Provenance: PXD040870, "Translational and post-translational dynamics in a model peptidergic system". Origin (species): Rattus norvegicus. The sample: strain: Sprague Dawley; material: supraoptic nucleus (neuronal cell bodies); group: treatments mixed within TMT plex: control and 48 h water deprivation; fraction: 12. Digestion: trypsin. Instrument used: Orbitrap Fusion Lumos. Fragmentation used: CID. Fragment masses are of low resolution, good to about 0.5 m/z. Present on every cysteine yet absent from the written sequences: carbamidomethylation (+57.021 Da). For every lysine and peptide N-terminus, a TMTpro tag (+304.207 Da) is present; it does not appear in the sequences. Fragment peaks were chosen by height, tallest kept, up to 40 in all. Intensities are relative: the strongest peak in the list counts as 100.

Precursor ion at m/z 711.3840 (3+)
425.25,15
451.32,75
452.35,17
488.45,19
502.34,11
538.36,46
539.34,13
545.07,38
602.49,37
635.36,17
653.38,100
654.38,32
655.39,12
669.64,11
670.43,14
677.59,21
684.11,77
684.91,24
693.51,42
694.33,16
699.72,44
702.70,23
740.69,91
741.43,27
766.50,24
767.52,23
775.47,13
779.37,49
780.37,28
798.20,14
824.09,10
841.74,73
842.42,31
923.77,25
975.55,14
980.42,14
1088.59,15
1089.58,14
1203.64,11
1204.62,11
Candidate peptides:
1) CWQPVIDYIDSK (99%)
Modifications: only the fixed ones
Calculated mass: 2131.1269 Da
Precursor mass error: +1.5 ppm
Share of listed intensity explained: 70%
Bond coverage: 9 of 11
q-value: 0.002
Peptide ends: one end was not made by the enzyme
Peak identities: y1 (451.32); y2 (538.36); y3 (653.38); y4 (766.50); y9 2+ (677.59); y10 2+ (741.43); b3 (779.37); b5 (975.55); b5 2+ (488.45); b6 (1088.59); b6 2+ (545.07); b7 (1203.64); b7 2+ (602.49); b8 2+ (684.11); b9 2+ (740.69); b10 2+ (798.20); b11 2+ (841.74); y3-H2O (635.36); y1 M+1 (452.35); y2 M+1 (539.34); y3 M+1 (654.38); b3 M+1 (780.37)